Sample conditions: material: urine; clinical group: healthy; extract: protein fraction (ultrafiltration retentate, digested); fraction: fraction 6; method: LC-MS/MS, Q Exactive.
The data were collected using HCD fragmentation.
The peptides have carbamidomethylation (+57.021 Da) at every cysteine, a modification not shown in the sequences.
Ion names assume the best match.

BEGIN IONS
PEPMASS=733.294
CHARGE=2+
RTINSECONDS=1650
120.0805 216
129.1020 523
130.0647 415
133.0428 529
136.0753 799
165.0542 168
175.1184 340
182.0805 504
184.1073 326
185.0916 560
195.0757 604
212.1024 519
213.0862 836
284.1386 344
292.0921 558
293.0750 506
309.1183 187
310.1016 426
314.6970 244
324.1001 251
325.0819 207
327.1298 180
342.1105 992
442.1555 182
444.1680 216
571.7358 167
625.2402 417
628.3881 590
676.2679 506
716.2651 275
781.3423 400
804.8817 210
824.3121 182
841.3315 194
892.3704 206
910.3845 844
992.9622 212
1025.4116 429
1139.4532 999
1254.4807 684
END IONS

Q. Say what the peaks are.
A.
y1 182.0805
y2 342.1105
y4 625.2402
y5 781.3423
y6 910.3845
y7 1025.4116
y8 1139.4532
y9 1254.4807
y10²⁺ 676.2679
b2 212.1024
b3 327.1298
y2-H2O 324.1001
y6-H2O 892.3704
b2-NH3 195.0757
b3-H2O 309.1183
b3-NH3 310.1016
b7-NH3 824.3121
a2 184.1073
int(PD-CO) 185.0916
int(PD) 213.0862
int(PW) 284.1386
int(PDND) 442.1555
int(PWC) 444.1680
imm(C(cam)) 133.0428
imm(Y) 136.0753

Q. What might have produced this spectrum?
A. NPDNDERPWCY
Confidence in the match: near certain

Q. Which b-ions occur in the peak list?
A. b2 and b3.

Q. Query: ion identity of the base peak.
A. The peak at m/z 1139.4532 is y8: the last 8 residues (NDERPWCY), charge 1+.

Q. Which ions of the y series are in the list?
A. y1, y2, y4, y5, y6, y7, y8, y9 and y10.

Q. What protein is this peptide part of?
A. Hepatocyte growth factor activator serine protease (HGFAC, Q04756), residues 340 to 350.